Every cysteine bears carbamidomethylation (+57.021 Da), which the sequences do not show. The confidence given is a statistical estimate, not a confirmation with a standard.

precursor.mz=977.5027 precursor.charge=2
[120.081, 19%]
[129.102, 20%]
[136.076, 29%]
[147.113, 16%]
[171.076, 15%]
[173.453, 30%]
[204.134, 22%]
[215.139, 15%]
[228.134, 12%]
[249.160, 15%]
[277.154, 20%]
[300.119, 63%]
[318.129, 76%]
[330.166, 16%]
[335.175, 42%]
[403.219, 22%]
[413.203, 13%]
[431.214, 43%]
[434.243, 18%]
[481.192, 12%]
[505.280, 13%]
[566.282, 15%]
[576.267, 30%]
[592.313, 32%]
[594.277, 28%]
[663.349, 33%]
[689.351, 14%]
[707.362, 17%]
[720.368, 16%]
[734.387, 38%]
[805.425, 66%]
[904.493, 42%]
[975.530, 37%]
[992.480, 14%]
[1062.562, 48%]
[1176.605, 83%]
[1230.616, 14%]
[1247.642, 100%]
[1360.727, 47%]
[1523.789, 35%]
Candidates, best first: {"TSEIYLANSAVAAASAVMGK": "high, 99%"}
Monoisotopic mass: 1952.9877 Da | Error: +1.6 ppm | Bonds covered: 17 of 19 | Neutral mass: 1952.991 Da | Residues the ladder does not order: T1-E3
Labelled peaks: 129.102 [y1-H2O]; 136.076 [Y immonium]; 147.113 [y1]; 171.076 [b2-H2O]; 204.134 [y2]; 249.160 [internal IY-CO]; 277.154 [internal IY]; 300.119 [b3-H2O]; 318.129 [b3]; 330.166 [internal SEI]; 335.175 [y3]; 403.219 [a4]; 413.203 [b4-H2O]; 431.214 [b4]; 434.243 [y4]; 505.280 [y5]; 566.282 [a5]; 576.267 [b5-H2O]; 592.313 [y6]; 594.277 [b5]; 663.349 [y7]; 689.351 [b6-H2O]; 707.362 [b6]; 734.387 [y8]; 805.425 [y9]; 904.493 [y10]; 975.530 [y11]; 1062.562 [y12]; 1176.605 [y13]; 1230.616 [y14-NH3]; 1247.642 [y14]; 1360.727 [y15]; 1523.789 [y16]

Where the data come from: The study's record names Sulfurospirillum multivorans and Sulfurospirillum cavolei NBRC 109482. Cells lysed by bead mill; crude extract run briefly into SDS gel, band excised, reduced, alkylated, trypsin digested, ZipTip desalted; nano-LC C18 90 min gradient, Orbitrap Fusion DDA with HCD. Digest: trypsin. Mass spectrometer Orbitrap Fusion, fragmentation HCD.